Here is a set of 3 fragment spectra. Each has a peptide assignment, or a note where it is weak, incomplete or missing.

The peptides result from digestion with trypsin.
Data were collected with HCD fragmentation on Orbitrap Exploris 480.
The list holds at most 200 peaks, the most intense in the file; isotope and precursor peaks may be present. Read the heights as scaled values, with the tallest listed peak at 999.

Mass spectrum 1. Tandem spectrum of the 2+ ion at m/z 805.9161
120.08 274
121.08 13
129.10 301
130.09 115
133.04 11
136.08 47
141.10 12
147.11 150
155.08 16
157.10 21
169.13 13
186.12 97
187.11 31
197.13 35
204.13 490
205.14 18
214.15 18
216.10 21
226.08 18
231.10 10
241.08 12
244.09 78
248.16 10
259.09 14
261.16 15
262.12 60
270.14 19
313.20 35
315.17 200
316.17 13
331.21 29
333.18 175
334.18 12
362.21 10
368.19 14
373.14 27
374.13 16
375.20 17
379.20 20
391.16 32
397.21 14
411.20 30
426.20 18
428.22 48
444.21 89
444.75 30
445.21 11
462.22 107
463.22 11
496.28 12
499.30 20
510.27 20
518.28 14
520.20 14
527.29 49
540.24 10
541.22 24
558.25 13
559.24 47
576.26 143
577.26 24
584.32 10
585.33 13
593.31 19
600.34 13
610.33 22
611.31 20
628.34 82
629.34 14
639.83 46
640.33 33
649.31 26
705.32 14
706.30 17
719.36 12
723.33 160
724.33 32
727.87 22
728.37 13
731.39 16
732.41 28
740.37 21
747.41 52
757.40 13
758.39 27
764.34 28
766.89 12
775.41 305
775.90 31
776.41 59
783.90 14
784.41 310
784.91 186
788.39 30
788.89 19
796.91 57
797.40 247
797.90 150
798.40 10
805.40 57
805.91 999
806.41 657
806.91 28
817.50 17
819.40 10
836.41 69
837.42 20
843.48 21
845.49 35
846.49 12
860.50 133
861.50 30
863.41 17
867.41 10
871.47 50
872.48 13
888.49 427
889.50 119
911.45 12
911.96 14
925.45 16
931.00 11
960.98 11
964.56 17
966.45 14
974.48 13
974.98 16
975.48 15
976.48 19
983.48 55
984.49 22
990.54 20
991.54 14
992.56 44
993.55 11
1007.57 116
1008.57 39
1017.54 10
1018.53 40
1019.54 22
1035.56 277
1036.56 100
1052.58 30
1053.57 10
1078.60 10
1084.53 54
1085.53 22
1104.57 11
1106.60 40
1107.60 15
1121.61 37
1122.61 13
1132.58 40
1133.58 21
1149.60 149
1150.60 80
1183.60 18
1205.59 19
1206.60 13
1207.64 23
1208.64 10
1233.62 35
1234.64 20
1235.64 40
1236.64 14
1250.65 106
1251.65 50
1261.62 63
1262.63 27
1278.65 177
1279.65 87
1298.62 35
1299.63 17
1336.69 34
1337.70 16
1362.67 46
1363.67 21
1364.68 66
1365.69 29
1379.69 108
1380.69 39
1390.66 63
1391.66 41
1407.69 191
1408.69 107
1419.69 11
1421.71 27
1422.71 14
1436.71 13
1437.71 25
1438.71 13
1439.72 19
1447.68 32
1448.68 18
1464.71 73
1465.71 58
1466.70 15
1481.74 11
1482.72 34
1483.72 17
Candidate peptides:
* [Carbamyl]-IRDVTFLFNEEGK (0.85)
Fragment ions: 805.91 precursor^2, 806.41 precursor^2 M+1, 204.13 y2, 888.49 b7, 775.41 b6, 129.10 a1, 1035.56 b8, 120.08 F immonium, 797.40 precursor-17^2, 315.17 y3-18, 1407.69 b11, 1278.65 b10, 333.18 y3, 723.33 y6, 147.11 y1, 797.90 precursor-17^2 M+1, 1149.60 b9, 576.26 y5, 860.50 a7, 889.50 b7 M+1, 1007.57 a8, 130.09 y1-17, 1379.69 a11, 462.22 y4, 1408.69 b11 M+1, 1250.65 a10, 1036.56 b8 M+1, 186.12 y2-18, 444.21 y4-18, 1279.65 b10 M+1, 628.34 b5, 1150.60 b9 M+1, 244.09 internal-NE, 1464.71 b12, 836.41 y7, 1390.66 b11-17, 1261.62 b10-17, 262.12 internal-FN, 776.41 b6 M+1, 1465.71 b12 M+1, 796.91 precursor-18^2, 983.48 y8, 1084.53 y9, 747.41 a6, 871.47 b7-17, 1251.65 a10 M+1, 527.29 b4, 428.22 b3, 559.24 y5-17, 639.83 b10^2, 1391.66 b11-17 M+1, 1018.53 b8-17, 1132.58 b9-17, 1380.69 a11 M+1, 1008.57 a8 M+1, 1121.61 a9, 313.20 b2, 1298.62 y11, 640.33 b10^2 M+1, 1447.68 b12-17, 724.33 y6 M+1, 391.16 internal-FNE, 187.11 y2-17, 444.75 b7^2, 411.20 b3-17, 861.50 a7 M+1, 806.91 precursor^2 M+2, 758.39 b6-17, 1262.63 b10-17 M+1, 373.14 internal-NEE, 1437.71 y12-17, 577.26 y5 M+1, 727.87 y12^2, 610.33 b5-18, 1019.54 b8-17 M+1, 984.49 y8 M+1, 1085.53 y9 M+1, 216.10 internal-NE-28, 1133.58 b9-17 M+1, 157.10 b1, 499.30 a4, 379.20 b6-18^2, 837.42 y7 M+1, 611.31 b5-17, 510.27 b4-17, 1439.72 y12-17 M+2, 205.14 y2 M+1, 1183.60 y10, 226.08 internal-NE-18, 1448.68 b12-17 M+1, 375.20 internal-LFN, 706.30 y6-17, 1299.63 y11 M+1, 1466.70 b12 M+2, 261.16 internal-FL, 518.28 b8^2, 520.20 internal-FNEE, 259.09 internal-EE, 705.32 y6-18, 966.45 y8-17, 629.34 b5 M+1, 1122.61 a9 M+1, 1436.71 y12-18, 558.25 y5-18, 757.40 b6-18, 728.37 y12^2 M+1, 600.34 a5, 1438.71 y12-17 M+1, 872.48 b7-17 M+1, 316.17 y3-18 M+1, 121.08 F immonium M+1, 719.36 y12-17^2, 241.08 internal-EE-18, 334.18 y3 M+1, 463.22 internal-DVTF, 445.21 y4-18 M+1, 798.40 precursor-17^2 M+2, 1017.54 b8-18, 231.10 internal-EE-28, 362.21 internal-TFL

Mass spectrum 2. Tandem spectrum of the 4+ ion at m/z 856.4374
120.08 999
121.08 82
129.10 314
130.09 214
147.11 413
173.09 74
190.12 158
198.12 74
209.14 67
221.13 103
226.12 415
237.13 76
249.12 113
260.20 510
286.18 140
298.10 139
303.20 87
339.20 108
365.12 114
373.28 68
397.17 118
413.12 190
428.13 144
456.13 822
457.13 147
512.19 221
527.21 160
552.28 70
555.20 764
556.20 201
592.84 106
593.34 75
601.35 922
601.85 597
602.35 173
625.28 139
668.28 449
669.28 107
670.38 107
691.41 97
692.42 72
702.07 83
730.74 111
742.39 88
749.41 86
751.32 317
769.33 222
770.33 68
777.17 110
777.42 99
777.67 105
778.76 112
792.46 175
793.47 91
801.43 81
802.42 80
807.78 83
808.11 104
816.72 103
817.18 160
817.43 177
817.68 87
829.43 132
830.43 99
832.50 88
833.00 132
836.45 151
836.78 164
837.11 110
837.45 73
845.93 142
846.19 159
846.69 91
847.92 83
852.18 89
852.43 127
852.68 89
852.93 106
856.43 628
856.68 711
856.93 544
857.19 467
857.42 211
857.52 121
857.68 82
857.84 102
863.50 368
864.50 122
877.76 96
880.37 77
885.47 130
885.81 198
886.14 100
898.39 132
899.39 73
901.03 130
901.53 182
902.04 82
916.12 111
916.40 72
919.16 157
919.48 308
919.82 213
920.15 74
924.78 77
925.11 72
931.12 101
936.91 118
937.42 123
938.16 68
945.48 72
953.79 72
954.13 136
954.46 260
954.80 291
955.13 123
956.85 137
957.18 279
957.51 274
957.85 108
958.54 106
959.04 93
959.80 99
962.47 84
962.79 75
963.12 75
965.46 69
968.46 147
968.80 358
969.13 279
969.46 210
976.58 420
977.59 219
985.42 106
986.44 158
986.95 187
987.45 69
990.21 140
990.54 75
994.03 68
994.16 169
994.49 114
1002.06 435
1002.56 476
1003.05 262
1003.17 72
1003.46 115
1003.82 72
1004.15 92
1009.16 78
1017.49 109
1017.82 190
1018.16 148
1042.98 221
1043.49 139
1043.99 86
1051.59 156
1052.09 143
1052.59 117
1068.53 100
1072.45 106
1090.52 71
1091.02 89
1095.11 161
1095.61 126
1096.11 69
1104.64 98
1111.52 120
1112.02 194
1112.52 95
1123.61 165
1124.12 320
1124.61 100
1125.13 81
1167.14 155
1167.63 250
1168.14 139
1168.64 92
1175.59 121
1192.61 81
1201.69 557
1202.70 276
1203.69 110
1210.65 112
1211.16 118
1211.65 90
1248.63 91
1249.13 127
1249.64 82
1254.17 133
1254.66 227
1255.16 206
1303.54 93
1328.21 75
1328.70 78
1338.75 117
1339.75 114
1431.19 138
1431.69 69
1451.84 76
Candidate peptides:
* [Carbamyl]-DC[Carbamidomethyl]HVLTFSSSGSVSDHLVLHPQLATGNFIIK (0.55)
Fragment ions: 120.08 F immonium, 601.35 y11^2, 456.13 b3, 555.20 b4, 856.68 precursor^4 M+1, 856.43 precursor^4, 601.85 y11^2 M+1, 1201.69 y11, 856.93 precursor^4 M+2, 260.20 y2, 1002.56 y18^2 M+1, 857.19 precursor^4 M+3, 668.28 b5, 1002.06 y18^2, 976.58 y9, 226.12 internal-PQ, 147.11 y1, 863.50 y8, 968.80 b27^3 M+1, 1124.12 y21^2 M+1, 751.32 b6-18, 129.10 y1-18, 919.48 y26^3 M+1, 957.18 y27^3 M+1, 969.13 b27^3 M+2, 1202.70 y11 M+1, 957.51 y27^3 M+2, 1167.63 y22^2 M+1, 769.33 b6, 1042.98 b19^2, 977.59 y9 M+1, 130.09 y1-17, 919.82 y26^3 M+2, 969.46 b27^3 M+3, 556.20 b4 M+1, 885.81 y25^3 M+1, 1112.02 b20^2 M+1, 1017.82 b28^3 M+1, 986.95 b18^2 M+1, 901.53 y16^2 M+1, 792.46 y7, 602.35 y11^2 M+2, 1123.61 y21^2, 1095.11 y20^2, 527.21 a4, 986.44 b18^2, 919.16 y26^3, 1051.59 y19^2, 1167.14 y22^2, 836.45 y24^3, 1018.16 b28^3 M+2, 457.13 b3 M+1, 968.46 b27^3, 428.13 a3, 1052.09 y19^2 M+1, 286.18 internal-LAT, 1168.14 y22^2 M+2, 298.10 internal-C[Carbamidomethyl]H, 1043.49 b19^2 M+1, 956.85 y27^3, 1254.17 y24^2, 898.39 b7-18, 833.00 y15^2 M+1, 885.47 y25^3, 901.03 y16^2, 852.43 precursor-17^4 M+1, 1095.61 y20^2 M+1, 937.42 b17^2 M+1, 864.50 y8 M+1, 1111.52 b20^2, 1211.16 y23^2 M+1, 936.91 b17^2, 397.17 internal-C[Carbamidomethyl]HV, 1052.59 y19^2 M+2, 1338.75 y12, 1339.75 y12 M+1, 249.12 internal-TF, 1210.65 y23^2, 1203.69 y11 M+2, 1017.49 b28^3, 957.85 y27^3 M+3, 339.20 internal-PQL, 669.28 b5 M+1, 592.84 y11-17^2, 985.42 b8-18, 958.54 y17^2, 1072.45 b9-18, 852.93 precursor-17^4 M+3, 221.13 internal-TF-28, 886.14 y25^3 M+2, 1124.61 y21^2 M+2, 1104.64 y10, 691.41 y6, 877.76 b24^3, 1112.52 b20^2 M+2, 1303.54 b12-18, 959.04 y17^2 M+1, 1168.64 y22^2 M+3, 793.47 y7 M+1, 1211.65 y23^2 M+2, 852.18 precursor-17^4, 852.68 precursor-17^4 M+2, 832.50 y15^2, 749.41 y21^3, 1043.99 b19^2 M+2, 902.04 y16^2 M+2, 121.08 F immonium M+1, 880.37 b16^2, 1451.84 y13, 237.13 internal-HV, 593.34 y11-17^2 M+1, 920.15 y26^3 M+3, 173.09 internal-AT, 198.12 internal-PQ-28, 899.39 b7-18 M+1, 692.42 y6 M+1, 916.40 b7, 987.45 b18^2 M+2, 1096.11 y20^2 M+2, 770.33 b6 M+1, 373.28 y3, 209.14 internal-HV-28

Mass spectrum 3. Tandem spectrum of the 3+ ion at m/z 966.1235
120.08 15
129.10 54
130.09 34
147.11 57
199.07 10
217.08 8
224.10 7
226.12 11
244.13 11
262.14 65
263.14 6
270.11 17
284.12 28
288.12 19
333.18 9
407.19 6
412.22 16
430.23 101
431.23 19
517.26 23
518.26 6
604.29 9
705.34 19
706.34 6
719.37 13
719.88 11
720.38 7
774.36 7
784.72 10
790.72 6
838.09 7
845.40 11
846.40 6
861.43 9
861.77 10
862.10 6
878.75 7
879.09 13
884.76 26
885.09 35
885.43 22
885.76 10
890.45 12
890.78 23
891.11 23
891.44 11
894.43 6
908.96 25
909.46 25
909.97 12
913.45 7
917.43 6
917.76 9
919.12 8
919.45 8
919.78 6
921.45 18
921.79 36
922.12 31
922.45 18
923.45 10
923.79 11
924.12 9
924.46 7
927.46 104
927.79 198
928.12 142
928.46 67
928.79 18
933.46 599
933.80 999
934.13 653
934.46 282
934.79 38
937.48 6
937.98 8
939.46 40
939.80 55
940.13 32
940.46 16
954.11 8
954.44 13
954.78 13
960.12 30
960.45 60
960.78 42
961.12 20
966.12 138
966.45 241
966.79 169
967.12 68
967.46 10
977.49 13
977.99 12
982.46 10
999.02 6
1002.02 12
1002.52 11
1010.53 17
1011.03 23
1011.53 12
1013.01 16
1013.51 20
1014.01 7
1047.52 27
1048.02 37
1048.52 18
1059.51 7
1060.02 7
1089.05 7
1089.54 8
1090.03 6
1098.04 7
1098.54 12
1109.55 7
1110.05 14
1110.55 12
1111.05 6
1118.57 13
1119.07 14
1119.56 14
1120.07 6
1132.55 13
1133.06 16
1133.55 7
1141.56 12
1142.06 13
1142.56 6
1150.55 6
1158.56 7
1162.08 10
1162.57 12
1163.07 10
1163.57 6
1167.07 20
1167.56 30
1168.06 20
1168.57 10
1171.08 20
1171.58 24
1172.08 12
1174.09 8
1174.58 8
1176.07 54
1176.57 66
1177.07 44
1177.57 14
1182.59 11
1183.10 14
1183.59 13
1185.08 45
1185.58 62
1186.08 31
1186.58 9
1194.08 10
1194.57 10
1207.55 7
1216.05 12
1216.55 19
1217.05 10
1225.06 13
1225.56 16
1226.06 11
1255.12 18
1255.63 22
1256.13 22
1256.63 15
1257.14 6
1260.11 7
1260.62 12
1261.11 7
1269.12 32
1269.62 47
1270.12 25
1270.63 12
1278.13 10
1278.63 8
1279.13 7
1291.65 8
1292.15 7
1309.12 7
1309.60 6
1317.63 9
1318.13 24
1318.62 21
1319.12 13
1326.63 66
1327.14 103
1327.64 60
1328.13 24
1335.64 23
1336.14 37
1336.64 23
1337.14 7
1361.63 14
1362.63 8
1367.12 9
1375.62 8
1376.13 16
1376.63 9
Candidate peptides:
* ESAFQSEPRISESLVRHAS[Phospho]TSSPADK (0.98)
Fragment ions: 933.80 precursor-98^3 M+1, 934.13 precursor-98^3 M+2, 933.46 precursor-98^3, 934.46 precursor-98^3 M+3, 966.45 precursor^3 M+1, 966.79 precursor^3 M+2, 966.12 precursor^3, 1327.14 b25-98^2 M+1, 430.23 y4, 967.12 precursor^3 M+3, 1326.63 b25-98^2, 262.14 y2, 1185.58 b22-98^2 M+1, 960.45 precursor-17^3, 1327.64 b25-98^2 M+2, 147.11 y1, 129.10 y1-18, 1269.62 b24-98^2 M+1, 1185.08 b22-98^2, 960.78 precursor-17^3 M+1, 1048.02 b19-98^2 M+1, 130.09 y1-17, 1269.12 b24-98^2, 1186.08 b22-98^2 M+2, 960.12 precursor-18^3, 284.12 internal-PAD, 1047.52 b19-98^2, 1270.12 b24-98^2 M+2, 909.46 b16^2 M+1, 908.96 b16^2, 1328.13 b25-98^2 M+3, 1011.03 y19-98^2 M+1, 517.26 y5, 961.12 precursor-17^3 M+2, 1013.51 b18^2 M+1, 431.23 y4 M+1, 288.12 b3, 705.34 y7, 1048.52 b19-98^2 M+2, 1010.53 y19-98^2, 270.11 b3-18, 1225.56 b22-18^2 M+1, 1376.13 b25^2 M+1, 412.22 y4-18, 1013.01 b18^2, 120.08 F immonium, 1183.10 y22-98^2 M+1, 1119.07 y21-98^2 M+1, 1119.56 y21-98^2 M+2, 1361.63 b12, 1142.06 b21-98^2 M+1, 977.49 b17^2, 1225.06 b22-18^2, 719.37 y14-98^2, 1118.57 y21-98^2, 1183.59 y22-98^2 M+2, 1098.54 b20-98^2 M+1, 977.99 b17^2 M+1, 909.97 b16^2 M+2, 1141.56 b21-98^2, 1270.63 b24-98^2 M+3, 1011.53 y19-98^2 M+2, 244.13 y2-18, 1182.59 y22-98^2, 719.88 y14-98^2 M+1, 1226.06 b22-18^2 M+2, 845.40 y9-98, 199.07 b2-18, 982.46 y10-98, 333.18 y3, 1186.58 b22-98^2 M+3, 1376.63 b25^2 M+2, 1367.12 b25-17^2, 604.29 y6, 1362.63 b12 M+1, 1291.65 y24-98^2, 217.08 b2, 1375.62 b25^2, 1059.51 y19^2, 1098.04 b20-98^2, 1292.15 y24-98^2 M+1, 774.36 y8-98, 1014.01 b18^2 M+2, 1060.02 y19^2 M+1, 720.38 y14-98^2 M+2, 706.34 y7 M+1, 1142.56 b21-98^2 M+2, 846.40 y9-98 M+1, 1120.07 y21-98^2 M+3, 518.26 y5 M+1, 263.14 y2 M+1